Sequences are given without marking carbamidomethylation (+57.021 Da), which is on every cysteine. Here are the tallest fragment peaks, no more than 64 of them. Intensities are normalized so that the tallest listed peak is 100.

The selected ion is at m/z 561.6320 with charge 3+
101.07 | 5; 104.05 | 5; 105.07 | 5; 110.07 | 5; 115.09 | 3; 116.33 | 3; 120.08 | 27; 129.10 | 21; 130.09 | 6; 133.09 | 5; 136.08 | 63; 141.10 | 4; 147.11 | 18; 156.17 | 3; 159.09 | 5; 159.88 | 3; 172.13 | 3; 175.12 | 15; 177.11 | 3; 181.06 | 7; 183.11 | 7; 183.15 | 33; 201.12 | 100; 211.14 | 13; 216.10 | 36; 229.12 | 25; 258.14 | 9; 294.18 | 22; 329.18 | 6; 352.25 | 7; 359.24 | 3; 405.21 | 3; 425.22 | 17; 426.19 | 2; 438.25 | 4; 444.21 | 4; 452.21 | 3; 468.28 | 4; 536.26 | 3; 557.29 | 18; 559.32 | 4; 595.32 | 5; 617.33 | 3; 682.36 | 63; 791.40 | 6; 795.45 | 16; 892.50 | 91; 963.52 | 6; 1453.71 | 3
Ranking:
  DLSQLYAPLSGIMFK - 99%
PTMs: none
Monoisotopic mass: 1681.8749 Da
Precursor mass error: -0.5 ppm
Bond coverage: 10 of 14
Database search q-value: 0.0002
Observed mass: 1681.874 Da
Assigned peaks: 147.11 = y1 +K, 294.18 = y2 +F, 425.22 = y3 +M, 595.32 = y5 +GI, 682.36 = y6 +S, 795.45 = y7 +L, 892.50 = y8 +P, 229.12 = b2 +DL, 444.21 = b4 +SQ, 557.29 = b5 +L, 791.40 = b7 +YA, 129.10 = y1-H2O, 130.09 = y1-NH3, 426.19 = b4-H2O, 201.12 = a2, 183.15 = internal-PL-CO, 211.14 = internal-PL, 216.10 = internal-SQ, 258.14 = internal-LSG, 329.18 = internal-LSQ, 405.21 = internal-QLY, 468.28 = internal-PLSGI, 101.07 = Imm-Q, 104.05 = Imm-M, 120.08 = Imm-F, 136.08 = Imm-Y

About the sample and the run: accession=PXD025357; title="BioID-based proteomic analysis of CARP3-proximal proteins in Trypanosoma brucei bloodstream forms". The sample is from Trypanosoma brucei. Sample details: material: cells; time: bloodstream form. Digestion enzyme: trypsin. Instrument used: Q Exactive. Multiply charged fragments may be listed at their singly charged m/z, since the data were charge-deconvoluted.